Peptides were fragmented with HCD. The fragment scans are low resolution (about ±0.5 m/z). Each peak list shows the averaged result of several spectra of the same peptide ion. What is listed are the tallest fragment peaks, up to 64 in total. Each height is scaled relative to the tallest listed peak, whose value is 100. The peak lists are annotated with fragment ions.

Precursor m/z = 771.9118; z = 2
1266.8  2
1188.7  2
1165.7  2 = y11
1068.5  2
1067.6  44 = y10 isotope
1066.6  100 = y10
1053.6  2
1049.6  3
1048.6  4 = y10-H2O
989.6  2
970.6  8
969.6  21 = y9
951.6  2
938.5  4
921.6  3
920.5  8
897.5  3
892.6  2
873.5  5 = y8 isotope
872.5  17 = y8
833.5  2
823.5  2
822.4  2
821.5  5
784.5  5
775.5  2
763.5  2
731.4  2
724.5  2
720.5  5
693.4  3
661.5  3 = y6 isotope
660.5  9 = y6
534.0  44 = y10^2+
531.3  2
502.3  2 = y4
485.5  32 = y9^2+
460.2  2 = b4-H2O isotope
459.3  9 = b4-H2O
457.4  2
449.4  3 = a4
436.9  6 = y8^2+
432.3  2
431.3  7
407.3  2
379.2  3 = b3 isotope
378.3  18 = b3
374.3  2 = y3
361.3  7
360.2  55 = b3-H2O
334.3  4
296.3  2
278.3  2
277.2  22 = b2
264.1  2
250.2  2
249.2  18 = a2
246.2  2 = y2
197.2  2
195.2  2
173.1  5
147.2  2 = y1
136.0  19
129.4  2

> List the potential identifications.
YLTVPPPDSAQQVK 99%

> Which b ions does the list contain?
b2 and b3.